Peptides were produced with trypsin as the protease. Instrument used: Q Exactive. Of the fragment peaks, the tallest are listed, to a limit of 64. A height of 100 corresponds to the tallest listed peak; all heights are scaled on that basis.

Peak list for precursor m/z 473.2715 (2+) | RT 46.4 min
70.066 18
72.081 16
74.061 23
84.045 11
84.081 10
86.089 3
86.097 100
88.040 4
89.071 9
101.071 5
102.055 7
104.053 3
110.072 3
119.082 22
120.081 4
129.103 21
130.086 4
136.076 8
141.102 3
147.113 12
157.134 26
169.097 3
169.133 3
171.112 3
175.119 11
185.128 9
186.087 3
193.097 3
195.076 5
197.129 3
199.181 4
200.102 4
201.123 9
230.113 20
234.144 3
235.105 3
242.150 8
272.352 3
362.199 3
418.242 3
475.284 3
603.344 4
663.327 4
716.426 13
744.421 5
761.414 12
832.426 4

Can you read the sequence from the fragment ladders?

The precursor's neutral mass is 944.528 Da, given m/z 473.2715 and charge 2+.

y series, C-terminal residue first, counted from water plus a proton (19.018):
y1 147.113: +128.095 = K
y2 234.144: +87.031 = S
y3 362.199: +128.055 = Q
y4 475.284: +113.085 = L/I
y5 603.344: +128.060 = Q
y6 716.426: +113.082 = L/I
Subtracting the last y ion from MH+: 229.11 = a mass that would fit Q + T

These steps get as far as [229.11]LQLQSK, leaving the gaps open. I and L are not distinguished.

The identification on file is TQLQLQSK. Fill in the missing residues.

TQ accounts for the 229.11 gap (calc. 229.106).
Peptide mass: 944.529 Da (calculated).

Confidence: very strong
Matched peaks: 147.11 = y1 +K, 234.14 = y2 +S, 362.20 = y3 +Q, 475.28 = y4 +L, 603.34 = y5 +Q, 716.43 = y6 +L, 230.11 = b2 +TQ, 129.10 = y1-H2O, 130.09 = y1-NH3, 74.06 = a1, 242.15 = internal QL, 84.05 = imm(Q-NH3), 84.08 = imm(K-NH3), 86.10 = imm(L/I), 101.07 = imm(Q)